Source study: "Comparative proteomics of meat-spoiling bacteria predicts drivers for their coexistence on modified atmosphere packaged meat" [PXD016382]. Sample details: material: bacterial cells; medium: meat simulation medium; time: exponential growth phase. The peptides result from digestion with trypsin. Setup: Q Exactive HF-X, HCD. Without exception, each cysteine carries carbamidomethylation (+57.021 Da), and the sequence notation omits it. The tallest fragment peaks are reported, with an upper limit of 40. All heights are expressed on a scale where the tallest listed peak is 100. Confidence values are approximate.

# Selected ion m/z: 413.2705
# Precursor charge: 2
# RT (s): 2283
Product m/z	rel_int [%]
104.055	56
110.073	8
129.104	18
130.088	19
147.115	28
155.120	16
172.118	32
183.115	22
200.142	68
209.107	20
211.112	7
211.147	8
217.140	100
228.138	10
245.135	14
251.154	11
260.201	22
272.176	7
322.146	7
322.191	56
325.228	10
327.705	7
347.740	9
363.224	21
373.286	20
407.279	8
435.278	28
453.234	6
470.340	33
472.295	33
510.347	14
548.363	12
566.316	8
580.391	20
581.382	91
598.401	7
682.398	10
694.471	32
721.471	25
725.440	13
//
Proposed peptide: NIQPIIK 45% or NLQPLLK 45% or NLQPILK 10%
The I/L forms fit the peaks equally well.
Observed mass: 824.526 Da
Identified fragments for the leading candidate:
  200.14 a(2)
  470.34 y(4)
  147.12 y(1)
  260.20 y(2)
  373.29 y(3)
  130.09 y(1)-NH3
  129.10 y(1)-H2O
  228.14 b(2)
  598.40 y(5)
  211.11 b(2)-NH3
Probably co-isolated: MLAHLLK, charge 2, m/z 413.26; its peaks: b(2) 245.14, b(4) 453.23, y(4) 510.35, b(5) 566.32, y(5) 581.38, y(6) 694.47